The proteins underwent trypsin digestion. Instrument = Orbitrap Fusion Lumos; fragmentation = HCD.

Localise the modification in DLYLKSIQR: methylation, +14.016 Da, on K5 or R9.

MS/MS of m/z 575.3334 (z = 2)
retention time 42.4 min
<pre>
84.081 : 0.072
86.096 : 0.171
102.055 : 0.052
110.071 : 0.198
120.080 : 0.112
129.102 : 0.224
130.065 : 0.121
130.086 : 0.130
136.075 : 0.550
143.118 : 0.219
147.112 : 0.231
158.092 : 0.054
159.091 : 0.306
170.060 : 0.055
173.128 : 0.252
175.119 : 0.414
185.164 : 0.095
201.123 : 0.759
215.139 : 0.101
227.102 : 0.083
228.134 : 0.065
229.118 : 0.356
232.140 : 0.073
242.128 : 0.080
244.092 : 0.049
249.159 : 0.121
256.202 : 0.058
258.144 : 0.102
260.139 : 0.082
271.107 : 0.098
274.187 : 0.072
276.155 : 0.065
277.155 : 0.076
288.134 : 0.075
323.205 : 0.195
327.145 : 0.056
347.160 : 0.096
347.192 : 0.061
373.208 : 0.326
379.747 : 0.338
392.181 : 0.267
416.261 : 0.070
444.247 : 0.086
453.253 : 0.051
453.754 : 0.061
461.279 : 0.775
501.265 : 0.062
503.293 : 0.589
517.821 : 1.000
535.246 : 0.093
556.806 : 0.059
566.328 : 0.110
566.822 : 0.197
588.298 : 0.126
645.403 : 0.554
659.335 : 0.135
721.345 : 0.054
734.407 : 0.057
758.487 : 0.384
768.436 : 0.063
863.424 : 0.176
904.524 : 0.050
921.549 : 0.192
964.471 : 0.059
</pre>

Modified at K5: DLYLK(+14.02)SIQR. The site that agrees with y1+ at 175.119, y3+ at 416.261 and y4+ at 503.293 is K5 and not R9.

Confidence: good
Identified fragments: 175.119 [y1+] | 416.261 [y3+] | 503.293 [y4+] | 645.403 [y5+] | 323.205 [y5++] | 758.487 [y6+] | 379.747 [y6++] | 921.549 [y7+] | 461.279 [y7++] | 517.821 [y8++] | 229.118 [b2+] | 392.181 [b3+] | 734.407 [b6+] | 158.092 [y1-NH3+] | 904.524 [y7-NH3+] | 201.123 [a2+] | 566.328 [precursor-H2O++] | 566.822 [precursor-NH3++] | 249.159 [internal-LY-CO] | 256.202 [internal-LK(+14.02)] | 277.155 [internal-LY] | 86.096 [immonium L/I] | 136.075 [immonium Y]